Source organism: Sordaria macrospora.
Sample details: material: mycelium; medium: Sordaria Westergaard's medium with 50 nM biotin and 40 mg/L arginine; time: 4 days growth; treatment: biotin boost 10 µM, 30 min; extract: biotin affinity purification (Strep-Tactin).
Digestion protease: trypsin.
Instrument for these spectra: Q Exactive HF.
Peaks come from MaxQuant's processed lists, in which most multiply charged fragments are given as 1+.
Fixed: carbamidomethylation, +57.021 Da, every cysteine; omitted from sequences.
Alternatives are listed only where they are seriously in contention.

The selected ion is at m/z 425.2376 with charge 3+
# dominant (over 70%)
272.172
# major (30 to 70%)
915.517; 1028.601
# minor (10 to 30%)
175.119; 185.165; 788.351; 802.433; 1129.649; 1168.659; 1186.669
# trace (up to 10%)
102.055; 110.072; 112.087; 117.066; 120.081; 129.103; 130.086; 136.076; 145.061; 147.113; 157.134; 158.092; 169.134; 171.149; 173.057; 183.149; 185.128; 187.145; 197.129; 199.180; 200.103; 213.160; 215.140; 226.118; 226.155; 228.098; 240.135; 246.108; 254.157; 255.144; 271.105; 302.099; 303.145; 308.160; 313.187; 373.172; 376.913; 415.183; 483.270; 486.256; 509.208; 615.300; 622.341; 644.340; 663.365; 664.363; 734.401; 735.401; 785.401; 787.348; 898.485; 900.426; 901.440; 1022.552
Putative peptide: SGTLLYRPNPR
Confidence: confident, 99%
Chemical formula: C56H92N18O16; Mass error: -2.3 ppm; Backbone bonds with an ion: 8 of 10; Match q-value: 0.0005; Species: Sordaria macrospora; Observed mass: 1272.691 Da; Order not shown by the fragments: Y6-R7, P8-N9
Marked peaks:
imm. R-NH3: 112.087
a2: 117.066
imm. Y: 136.076
b2: 145.061
y1-NH3: 158.092
y1: 175.119
int. TL-CO: 187.145
int. TL-H2O: 197.129
int. TL: 215.140
b3-H2O: 228.098
b3: 246.108
y2-NH3: 255.144
y2: 272.172
y4: 483.270
y5-NH3: 622.341
y6-NH3: 785.401
y6: 802.433
y7-NH3: 898.485
y7: 915.517
y8: 1028.601
y9: 1129.649
y10-H2O: 1168.659
y10: 1186.669